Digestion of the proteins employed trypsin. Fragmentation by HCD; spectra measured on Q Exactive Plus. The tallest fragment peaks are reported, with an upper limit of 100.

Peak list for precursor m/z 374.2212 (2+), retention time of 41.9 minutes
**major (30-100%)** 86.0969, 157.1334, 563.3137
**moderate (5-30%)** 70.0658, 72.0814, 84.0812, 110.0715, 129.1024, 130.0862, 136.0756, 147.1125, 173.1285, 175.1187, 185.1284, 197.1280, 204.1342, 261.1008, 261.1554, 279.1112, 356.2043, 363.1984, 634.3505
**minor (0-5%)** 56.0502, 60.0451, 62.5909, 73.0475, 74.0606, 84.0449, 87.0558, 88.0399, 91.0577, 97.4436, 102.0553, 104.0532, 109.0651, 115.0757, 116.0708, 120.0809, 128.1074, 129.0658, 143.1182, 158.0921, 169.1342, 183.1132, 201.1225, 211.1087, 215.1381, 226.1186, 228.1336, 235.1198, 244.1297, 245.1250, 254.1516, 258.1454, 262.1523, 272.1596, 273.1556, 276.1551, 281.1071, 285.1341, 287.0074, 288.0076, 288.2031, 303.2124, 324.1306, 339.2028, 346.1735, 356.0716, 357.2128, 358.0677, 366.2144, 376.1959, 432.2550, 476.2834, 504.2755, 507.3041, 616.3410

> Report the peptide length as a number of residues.
Residue count: 7.

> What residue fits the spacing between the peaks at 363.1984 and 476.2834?
Observed 113.0850, residue mass 113.0841, matched to leucine or isoleucine (L/I).

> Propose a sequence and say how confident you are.
LASLTSR
Certainty: 99%

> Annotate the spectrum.
mz,ion
60.0451,imm(S)
74.0606,imm(T)
86.0969,imm(L/I)
157.1334,a2
158.0921,y1-NH3
173.1285,int. SL-CO
175.1187,y1
183.1132,int. SL-H2O
185.1284,b2
197.1280,int. LT-H2O
201.1225,int. SL
215.1381,int. LT
245.1250,y2-NH3
254.1516,b3-H2O
262.1523,y2
272.1596,b3
273.1556,y5-H2O^2
346.1735,y3-NH3
363.1984,y3
476.2834,y4
563.3137,y5
616.3410,y6-H2O
634.3505,y6